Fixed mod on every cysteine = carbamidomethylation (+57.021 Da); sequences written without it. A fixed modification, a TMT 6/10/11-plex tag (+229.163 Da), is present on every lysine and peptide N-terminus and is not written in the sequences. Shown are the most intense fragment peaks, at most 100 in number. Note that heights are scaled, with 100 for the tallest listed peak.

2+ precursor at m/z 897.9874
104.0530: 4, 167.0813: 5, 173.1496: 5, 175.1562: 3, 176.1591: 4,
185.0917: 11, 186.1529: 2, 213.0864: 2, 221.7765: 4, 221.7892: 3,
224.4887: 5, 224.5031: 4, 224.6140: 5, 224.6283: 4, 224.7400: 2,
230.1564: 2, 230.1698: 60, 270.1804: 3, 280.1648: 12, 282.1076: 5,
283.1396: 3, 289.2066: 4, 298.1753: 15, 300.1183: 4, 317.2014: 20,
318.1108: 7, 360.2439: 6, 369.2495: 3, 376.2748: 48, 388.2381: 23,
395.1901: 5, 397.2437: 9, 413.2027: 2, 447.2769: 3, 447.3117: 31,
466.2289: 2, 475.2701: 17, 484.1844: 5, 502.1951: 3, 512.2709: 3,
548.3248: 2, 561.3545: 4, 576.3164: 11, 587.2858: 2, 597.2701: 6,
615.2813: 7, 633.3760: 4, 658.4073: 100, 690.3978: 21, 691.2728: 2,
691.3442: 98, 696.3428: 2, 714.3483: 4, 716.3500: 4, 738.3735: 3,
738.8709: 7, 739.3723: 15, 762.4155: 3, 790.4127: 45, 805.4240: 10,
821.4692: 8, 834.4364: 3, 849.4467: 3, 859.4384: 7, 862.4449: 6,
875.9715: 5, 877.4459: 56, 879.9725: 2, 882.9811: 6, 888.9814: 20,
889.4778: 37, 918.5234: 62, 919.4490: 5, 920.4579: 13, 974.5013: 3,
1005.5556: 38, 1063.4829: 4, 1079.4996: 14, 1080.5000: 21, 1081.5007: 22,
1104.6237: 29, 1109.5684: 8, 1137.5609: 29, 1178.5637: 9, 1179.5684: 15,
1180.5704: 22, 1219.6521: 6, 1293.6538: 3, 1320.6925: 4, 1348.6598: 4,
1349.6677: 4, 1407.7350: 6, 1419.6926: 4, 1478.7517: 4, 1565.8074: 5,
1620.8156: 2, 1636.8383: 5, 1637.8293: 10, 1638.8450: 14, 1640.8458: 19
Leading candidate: SASTDVSPYPNAK
Estimated confidence: 0.99
Other candidates: n/a
Modified residues: only the fixed ones | Elemental formula: C73[13C]8H129N17[15N]2O26 | Monoisotopic mass: 1793.9565 Da | Protein match: 2-amino-3,7-dideoxy-D-threo-hept-6-ulosonate synthase (DQK91_05050, A0A6P1ZKA1) | Location: 80-92 | Protein's organism: Oceanidesulfovibrio marinus | Termini: one end was not made by the enzyme | Order not shown by the fragments: none
Identified fragments:
  658.41 y4
  691.34 b5
  918.52 y6
  230.17 cleaved tag
  877.45 b7
  376.27 y1
  790.41 b6
  1005.56 y7
  889.48 parent-NH3++
  447.31 y2
  1137.56 b9
  1104.62 y8
  388.24 b2
  888.98 parent-H2O++
  317.20 b1
  475.27 b3
  185.09 int(SP)
  576.32 b4
  821.47 y5
  1109.57 a9
  859.44 b7-H2O
  1407.74 y11
  1219.65 y9
  360.24 a2
  167.08 int(SP-H2O)
  1349.67 b11 iso1
  1419.69 b12
  289.21 a1
  1320.69 y10
  561.35 y3
  1348.66 b11
  849.45 a7
  762.42 a6
  447.28 a3
  974.50 b8
  283.14 int(PNA)
  548.32 a4

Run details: Species of origin: Oceanidesulfovibrio marinus. Experimental condition: run type: fraction series; strain: CS1; material: cells. enzyme=trypsin. Fragmentation: HCD; instrument: Q Exactive Plus.